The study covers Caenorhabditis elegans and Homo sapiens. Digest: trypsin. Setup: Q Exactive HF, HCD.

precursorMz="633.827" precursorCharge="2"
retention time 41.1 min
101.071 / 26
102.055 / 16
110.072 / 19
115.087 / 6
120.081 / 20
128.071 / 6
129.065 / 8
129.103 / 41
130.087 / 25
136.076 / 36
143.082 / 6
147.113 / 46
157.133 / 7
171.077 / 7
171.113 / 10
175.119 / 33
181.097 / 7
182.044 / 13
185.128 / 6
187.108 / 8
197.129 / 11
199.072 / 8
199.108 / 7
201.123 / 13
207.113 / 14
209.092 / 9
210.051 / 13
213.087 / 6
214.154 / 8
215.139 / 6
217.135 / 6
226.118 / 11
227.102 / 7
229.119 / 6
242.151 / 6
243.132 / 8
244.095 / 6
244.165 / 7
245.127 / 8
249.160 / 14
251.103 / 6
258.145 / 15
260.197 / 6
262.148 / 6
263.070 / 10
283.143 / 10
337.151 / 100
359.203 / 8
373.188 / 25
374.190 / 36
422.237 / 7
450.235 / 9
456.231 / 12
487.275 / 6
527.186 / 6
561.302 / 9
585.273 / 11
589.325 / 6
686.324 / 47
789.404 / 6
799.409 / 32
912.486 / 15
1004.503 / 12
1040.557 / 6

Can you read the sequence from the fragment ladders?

The precursor sits at m/z 633.827 with charge 2+, so the neutral mass is 1265.639 Da.

y series, read from the C-terminus, beginning at water plus a proton (19.018):
y1 175.119: +156.101 = R
y2 262.148: +87.029 = S
y4 456.231: +194.083 = possibly G + H (order not shown)
y5 585.273: +129.042 = E
y6 686.324: +101.051 = T
y7 799.409: +113.085 = L/I
y8 912.486: +113.077 = L/I
y9 1040.557: +128.071 = Q
Subtract the last y ion from the whole peptide (MH+): 226.09 = possibly E + P (order not shown)

What the steps support is [226.09]QLLTE[194.083]SR; they leave the rest open. Each L may be isoleucine.

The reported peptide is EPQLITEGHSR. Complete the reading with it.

226.09 = EP (calculated 226.095)
194.083 = GH (calculated 194.080)
The peptide's calculated mass is 1265.636 Da.

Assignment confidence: 99%
Fragment ions: immonium Q 101.071 | a1 102.055 | immonium H 110.072 | y1 175.119 | a2 199.108 | b2-H2O 209.092 | b2 227.102 | y2-NH3 245.127 | y2 262.148 | b3-H2O 337.151 | b4-H2O 450.235 | y4 456.231 | y5 585.273 | y6 686.324 | y7 799.409 | y8 912.486 | y9 1040.557